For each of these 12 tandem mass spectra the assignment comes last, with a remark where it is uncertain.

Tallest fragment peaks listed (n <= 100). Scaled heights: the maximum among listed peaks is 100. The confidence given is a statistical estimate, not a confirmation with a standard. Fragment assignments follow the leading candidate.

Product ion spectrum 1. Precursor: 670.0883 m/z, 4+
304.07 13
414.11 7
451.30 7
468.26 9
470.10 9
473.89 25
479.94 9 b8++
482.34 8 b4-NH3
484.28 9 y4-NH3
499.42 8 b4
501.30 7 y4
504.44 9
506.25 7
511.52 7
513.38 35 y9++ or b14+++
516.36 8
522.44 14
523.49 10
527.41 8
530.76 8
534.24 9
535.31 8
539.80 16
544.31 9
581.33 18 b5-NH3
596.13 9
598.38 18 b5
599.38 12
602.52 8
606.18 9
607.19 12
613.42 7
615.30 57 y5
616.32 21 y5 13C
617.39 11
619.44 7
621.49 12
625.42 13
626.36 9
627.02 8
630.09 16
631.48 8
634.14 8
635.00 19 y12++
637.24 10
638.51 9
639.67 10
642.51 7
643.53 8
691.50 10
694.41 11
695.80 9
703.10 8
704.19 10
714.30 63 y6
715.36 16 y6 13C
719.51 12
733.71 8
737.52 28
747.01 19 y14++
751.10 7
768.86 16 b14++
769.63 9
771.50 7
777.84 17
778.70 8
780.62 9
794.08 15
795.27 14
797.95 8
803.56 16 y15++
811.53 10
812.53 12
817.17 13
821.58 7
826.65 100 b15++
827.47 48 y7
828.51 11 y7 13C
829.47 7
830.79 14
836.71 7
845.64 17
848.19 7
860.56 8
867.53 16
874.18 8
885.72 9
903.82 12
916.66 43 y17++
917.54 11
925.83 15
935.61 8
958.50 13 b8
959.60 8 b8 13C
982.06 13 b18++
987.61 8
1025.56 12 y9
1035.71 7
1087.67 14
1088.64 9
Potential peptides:
1. NRVEVC(+57.02)SLLLSHGADPTLVNC(+57.02)HGK isolated at M+1: firm
Intensity explained: 43%
Bonds covered: 13 of 23

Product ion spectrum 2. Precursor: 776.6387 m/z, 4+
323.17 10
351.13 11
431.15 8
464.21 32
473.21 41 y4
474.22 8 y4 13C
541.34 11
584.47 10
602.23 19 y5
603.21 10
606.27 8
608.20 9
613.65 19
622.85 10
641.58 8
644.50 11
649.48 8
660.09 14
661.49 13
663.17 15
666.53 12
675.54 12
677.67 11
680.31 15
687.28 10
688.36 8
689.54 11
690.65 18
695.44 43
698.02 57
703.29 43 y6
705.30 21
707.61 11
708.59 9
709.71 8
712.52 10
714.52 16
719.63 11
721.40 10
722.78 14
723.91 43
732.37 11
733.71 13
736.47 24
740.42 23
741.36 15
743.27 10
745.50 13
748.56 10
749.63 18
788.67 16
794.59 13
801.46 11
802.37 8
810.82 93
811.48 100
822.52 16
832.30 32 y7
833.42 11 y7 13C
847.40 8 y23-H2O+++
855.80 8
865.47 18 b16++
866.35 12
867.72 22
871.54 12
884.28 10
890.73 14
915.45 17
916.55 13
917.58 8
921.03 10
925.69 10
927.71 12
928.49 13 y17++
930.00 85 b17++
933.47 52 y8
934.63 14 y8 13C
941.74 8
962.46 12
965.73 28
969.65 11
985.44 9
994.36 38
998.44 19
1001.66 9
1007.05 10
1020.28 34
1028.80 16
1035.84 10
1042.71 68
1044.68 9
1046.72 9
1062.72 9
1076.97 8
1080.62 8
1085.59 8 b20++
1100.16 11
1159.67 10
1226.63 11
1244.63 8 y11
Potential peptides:
1. VTTDQEKKETSAPSVQEPTLTETEPQTK isolated at M+1: firm
Intensity explained: 20%
Bonds covered: 8 of 27
From protein: Microtubule-associated protein 2 (Map2, P20357)
Species: Mus musculus

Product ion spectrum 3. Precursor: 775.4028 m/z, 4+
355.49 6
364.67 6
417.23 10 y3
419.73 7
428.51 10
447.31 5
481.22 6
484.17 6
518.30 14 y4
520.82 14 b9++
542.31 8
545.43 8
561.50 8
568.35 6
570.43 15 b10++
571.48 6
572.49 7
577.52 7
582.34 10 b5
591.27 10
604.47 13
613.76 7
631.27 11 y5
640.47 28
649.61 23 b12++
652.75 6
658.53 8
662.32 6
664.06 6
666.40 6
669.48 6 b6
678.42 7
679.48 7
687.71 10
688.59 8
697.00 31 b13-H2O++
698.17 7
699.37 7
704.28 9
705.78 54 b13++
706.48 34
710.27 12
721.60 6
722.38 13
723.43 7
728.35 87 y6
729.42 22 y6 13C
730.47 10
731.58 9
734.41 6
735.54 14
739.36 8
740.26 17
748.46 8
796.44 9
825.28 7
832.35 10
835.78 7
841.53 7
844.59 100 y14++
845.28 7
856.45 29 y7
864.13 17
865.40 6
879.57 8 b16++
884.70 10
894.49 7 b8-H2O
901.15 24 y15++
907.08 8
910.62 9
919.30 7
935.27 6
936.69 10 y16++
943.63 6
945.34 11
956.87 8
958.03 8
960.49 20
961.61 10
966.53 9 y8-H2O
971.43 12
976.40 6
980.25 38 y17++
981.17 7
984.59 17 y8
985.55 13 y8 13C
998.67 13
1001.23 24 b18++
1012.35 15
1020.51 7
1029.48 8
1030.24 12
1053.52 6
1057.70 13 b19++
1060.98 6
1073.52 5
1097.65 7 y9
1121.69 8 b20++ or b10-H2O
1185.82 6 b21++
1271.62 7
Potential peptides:
1. RQPSISDQQVSALPYSDQIQQPLTNQR isolated at M+1: good
Intensity explained: 48%
Bonds covered: 15 of 26
From protein: Dual specificity tyrosine-phosphorylation-regulated kinase 1A (Dyrk1a, A1L341)
Species: Mus musculus

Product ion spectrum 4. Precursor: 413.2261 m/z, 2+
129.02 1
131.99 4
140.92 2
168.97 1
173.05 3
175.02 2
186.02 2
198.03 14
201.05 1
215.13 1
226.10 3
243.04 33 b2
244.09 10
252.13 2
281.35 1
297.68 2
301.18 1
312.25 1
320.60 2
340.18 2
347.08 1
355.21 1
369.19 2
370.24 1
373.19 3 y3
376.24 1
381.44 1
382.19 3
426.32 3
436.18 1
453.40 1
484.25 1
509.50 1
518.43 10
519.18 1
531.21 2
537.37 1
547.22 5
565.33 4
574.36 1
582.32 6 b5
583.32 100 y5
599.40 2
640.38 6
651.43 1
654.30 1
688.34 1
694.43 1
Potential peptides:
1. (+57.02)-GQPLEPK: fair

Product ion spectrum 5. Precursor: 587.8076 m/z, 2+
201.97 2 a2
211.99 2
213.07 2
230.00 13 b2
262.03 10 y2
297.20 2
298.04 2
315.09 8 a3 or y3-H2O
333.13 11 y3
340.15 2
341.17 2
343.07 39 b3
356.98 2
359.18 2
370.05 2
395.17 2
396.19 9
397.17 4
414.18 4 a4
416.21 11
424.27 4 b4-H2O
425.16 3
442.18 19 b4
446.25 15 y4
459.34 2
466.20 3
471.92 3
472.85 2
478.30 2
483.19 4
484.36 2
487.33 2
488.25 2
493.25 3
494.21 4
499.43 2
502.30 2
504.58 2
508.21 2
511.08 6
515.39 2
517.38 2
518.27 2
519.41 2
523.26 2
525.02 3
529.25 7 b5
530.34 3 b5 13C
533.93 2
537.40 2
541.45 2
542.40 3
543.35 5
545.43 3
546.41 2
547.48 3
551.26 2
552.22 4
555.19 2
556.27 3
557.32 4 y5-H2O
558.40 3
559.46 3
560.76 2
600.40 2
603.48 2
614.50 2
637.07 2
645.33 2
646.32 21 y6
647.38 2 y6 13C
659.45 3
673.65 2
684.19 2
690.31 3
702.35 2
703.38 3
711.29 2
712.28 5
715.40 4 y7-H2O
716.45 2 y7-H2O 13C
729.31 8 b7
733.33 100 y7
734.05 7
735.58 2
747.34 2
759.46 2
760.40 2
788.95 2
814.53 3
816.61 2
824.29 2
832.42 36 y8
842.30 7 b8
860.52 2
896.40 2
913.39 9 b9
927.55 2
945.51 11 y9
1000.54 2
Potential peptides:
1. (+57.02)-GDLVSAEIASR: tentative
2. GD(+57.02)LVSAEIASR: speculative
Same sequence; the site is what is uncertain.

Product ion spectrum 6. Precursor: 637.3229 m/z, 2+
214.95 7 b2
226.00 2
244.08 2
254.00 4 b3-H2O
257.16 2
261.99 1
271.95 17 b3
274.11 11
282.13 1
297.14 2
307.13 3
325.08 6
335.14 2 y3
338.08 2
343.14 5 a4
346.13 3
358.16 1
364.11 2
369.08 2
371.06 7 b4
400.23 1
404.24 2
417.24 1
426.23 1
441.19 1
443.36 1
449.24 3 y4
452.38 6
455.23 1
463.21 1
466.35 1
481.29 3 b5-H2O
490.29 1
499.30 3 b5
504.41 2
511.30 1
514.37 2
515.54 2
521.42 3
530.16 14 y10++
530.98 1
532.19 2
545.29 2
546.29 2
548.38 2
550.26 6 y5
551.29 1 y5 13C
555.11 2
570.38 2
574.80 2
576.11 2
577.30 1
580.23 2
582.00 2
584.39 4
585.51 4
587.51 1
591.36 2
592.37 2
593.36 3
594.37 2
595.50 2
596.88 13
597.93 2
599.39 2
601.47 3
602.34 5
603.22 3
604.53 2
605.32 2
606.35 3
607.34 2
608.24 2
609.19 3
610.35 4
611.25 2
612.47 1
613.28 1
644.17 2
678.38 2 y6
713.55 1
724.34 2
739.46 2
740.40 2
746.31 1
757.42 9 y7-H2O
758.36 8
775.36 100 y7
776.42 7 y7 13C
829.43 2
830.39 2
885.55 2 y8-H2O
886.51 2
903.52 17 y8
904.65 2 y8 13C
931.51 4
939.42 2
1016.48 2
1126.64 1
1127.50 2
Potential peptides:
1. (+27.99)-ADGVKPQTNSTK: good
Intensity explained: 52%
Bonds covered: 8 of 11

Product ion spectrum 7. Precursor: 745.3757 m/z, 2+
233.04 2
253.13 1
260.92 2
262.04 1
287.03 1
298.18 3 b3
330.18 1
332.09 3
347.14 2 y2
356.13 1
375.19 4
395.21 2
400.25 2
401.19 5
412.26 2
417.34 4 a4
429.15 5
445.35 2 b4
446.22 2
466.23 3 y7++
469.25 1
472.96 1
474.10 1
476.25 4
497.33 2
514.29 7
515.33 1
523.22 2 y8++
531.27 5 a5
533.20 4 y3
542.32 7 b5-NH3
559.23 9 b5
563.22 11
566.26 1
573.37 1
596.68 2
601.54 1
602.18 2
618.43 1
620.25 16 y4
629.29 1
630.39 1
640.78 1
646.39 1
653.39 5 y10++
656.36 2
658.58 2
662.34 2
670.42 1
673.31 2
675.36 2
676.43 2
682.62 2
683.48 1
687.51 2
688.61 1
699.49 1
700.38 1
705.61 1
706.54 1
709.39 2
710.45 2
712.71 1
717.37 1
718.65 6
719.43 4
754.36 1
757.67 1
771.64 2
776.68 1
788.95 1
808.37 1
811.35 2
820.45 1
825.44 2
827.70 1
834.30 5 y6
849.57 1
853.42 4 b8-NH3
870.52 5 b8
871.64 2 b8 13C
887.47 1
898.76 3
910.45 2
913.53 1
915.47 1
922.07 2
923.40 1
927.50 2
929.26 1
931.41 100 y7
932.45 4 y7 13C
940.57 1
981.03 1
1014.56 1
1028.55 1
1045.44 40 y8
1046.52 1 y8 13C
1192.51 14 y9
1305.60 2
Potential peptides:
1. LALFNPDVSWD(+57.02)R: fair

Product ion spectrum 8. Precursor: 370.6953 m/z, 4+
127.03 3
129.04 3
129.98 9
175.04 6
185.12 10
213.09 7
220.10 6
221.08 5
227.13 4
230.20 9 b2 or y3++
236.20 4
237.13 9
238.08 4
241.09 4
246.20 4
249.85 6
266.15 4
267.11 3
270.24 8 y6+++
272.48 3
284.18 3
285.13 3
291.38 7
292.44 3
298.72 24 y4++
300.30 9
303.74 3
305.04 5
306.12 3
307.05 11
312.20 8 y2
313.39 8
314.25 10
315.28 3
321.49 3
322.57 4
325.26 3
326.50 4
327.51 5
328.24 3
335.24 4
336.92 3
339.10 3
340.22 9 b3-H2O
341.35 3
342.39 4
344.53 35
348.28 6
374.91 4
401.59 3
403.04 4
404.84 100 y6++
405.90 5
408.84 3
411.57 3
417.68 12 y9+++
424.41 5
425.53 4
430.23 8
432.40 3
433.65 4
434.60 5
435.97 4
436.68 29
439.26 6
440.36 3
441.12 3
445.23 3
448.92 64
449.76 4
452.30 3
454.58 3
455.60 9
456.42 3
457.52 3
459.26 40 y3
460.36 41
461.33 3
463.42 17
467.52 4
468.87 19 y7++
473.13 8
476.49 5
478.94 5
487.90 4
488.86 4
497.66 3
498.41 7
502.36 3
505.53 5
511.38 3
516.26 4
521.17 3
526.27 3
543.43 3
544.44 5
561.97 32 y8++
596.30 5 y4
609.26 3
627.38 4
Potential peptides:
1. (+57.02)-DGKWQIVHFHR: tentative
2. D(+57.02)GKWQIVHFHR: speculative
3. DGK(+57.02)WQIVHFHR: speculative
Same sequence; the site is what is uncertain.

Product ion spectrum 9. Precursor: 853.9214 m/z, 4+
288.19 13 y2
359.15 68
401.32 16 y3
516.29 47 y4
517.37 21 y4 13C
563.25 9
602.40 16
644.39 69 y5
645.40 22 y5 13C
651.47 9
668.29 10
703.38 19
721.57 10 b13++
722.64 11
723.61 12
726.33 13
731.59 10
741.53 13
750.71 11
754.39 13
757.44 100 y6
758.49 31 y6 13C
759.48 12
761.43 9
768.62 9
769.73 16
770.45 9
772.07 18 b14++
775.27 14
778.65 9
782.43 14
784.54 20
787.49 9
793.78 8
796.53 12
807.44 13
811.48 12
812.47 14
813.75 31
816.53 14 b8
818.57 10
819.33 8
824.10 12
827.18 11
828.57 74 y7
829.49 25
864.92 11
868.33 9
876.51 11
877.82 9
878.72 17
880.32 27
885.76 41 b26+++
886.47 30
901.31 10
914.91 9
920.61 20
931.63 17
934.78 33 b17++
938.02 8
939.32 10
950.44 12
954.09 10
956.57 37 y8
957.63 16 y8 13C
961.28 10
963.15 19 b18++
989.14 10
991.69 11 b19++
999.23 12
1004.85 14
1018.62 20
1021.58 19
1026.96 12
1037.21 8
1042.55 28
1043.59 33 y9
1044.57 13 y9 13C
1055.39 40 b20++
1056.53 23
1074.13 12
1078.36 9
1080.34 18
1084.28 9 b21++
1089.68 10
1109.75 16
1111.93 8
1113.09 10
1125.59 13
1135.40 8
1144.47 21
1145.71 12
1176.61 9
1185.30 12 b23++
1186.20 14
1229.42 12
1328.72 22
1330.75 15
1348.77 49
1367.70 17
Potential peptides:
1. KAVLASMDNENMHTPDIGGQGTTSQAIQDIIR isolated at M+1: fair
2. KAVLASMDN(+0.98)ENMHTPDIGGQGTTSQAIQDIIR: speculative
The extra dalton could be deamidation or an isotope peak.

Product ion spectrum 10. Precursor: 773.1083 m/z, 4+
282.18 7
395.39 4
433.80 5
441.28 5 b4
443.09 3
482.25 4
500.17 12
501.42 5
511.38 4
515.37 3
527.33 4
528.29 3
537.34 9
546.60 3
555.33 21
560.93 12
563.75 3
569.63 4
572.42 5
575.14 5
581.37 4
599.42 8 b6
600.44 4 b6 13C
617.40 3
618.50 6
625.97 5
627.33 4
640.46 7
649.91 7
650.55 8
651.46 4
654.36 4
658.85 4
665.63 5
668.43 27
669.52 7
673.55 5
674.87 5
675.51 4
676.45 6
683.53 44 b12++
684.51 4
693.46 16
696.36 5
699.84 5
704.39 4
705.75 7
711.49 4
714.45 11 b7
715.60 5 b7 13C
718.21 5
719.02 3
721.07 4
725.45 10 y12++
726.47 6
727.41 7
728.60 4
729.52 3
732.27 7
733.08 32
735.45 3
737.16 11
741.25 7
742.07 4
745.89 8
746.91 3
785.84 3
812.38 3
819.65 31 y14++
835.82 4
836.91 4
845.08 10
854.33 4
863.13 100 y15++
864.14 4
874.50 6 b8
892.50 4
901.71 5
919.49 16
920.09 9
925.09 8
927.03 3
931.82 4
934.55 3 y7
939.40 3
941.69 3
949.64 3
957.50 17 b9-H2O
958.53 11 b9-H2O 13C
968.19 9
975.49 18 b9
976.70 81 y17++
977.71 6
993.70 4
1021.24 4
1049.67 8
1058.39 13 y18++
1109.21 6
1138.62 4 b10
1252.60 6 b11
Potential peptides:
1. TPQNSADC(+57.02)TYNLSSTLTLTSTQYNSH(+57.02)K: fair

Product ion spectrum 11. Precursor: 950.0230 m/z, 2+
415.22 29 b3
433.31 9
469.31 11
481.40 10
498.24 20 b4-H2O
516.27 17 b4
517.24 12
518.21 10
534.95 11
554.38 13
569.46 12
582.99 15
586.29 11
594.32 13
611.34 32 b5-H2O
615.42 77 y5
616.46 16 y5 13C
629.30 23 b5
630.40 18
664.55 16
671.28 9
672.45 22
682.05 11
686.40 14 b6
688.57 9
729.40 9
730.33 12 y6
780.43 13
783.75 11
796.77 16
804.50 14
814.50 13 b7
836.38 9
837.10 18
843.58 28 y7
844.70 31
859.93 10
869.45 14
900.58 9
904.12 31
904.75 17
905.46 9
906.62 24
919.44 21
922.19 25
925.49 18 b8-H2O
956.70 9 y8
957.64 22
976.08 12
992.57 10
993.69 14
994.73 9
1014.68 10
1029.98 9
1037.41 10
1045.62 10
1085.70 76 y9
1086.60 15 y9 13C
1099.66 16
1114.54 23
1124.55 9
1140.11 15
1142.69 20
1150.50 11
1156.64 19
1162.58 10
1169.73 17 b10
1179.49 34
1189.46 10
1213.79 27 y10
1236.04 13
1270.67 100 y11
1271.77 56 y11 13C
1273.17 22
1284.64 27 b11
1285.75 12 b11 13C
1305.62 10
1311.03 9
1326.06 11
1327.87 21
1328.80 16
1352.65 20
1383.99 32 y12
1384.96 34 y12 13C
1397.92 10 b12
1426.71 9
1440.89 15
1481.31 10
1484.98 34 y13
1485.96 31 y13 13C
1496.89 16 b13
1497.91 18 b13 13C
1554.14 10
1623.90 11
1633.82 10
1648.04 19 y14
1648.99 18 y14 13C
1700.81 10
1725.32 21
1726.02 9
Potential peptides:
1. (+57.02)-GHYTIGKEIIDLVLDR: fair
2. GH(+57.02)YTIGKEIIDLVLDR: speculative
Same sequence; the site is what is uncertain.

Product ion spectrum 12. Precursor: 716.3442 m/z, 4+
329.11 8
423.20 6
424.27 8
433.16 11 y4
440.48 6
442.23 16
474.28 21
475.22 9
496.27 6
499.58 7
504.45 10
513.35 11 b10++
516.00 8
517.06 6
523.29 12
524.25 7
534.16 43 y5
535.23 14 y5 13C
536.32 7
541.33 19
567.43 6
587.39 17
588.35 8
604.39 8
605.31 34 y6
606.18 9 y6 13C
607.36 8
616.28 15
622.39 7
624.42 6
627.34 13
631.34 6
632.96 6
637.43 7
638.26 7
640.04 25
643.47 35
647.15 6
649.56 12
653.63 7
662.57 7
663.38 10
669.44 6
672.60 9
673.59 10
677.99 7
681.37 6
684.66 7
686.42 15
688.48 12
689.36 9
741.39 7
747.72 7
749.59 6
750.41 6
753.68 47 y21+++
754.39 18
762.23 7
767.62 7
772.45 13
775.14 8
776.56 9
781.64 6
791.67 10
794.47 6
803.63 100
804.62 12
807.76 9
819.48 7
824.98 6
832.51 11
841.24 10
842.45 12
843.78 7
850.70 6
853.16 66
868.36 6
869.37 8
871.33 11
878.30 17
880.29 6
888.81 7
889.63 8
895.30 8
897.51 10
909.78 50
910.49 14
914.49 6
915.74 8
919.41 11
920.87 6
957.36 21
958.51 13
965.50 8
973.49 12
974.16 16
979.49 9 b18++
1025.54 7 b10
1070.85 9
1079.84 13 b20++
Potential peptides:
1. LDSEASAHTLPEDTLTFEEAVATNSGR isolated at M+1: good
Intensity explained: 16%
Bonds covered: 7 of 26
From protein: Voltage-dependent N-type calcium channel subunit alpha-1B (Cacna1b, O55017)
Species: Mus musculus

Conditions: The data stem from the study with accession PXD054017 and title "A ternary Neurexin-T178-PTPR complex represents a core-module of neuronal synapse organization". The study covers Mus musculus and Rattus norvegicus. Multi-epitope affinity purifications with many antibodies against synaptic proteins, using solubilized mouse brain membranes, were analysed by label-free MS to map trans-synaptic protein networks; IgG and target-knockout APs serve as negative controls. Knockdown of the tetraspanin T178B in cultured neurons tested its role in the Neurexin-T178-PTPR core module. Brain or neuron membrane fractions solubilized in CL-91, affinity-purified, run briefly on SDS-PAGE, lanes cut in two sections, in-gel trypsin digest; nanoLC C18, acetic acid/acetonitrile gradient, Orbitrap Elite (CID top10) or Q Exactive HF-X (HCD top25), positive mode. Recorded for this sample: material: brain membrane fraction; treatment: affinity purification with anti-NRX1A; method: Orbitrap Elite, CID top10. Proteolytic enzyme: trypsin. Fragments were measured at unit resolution, so match them within 0.5 m/z.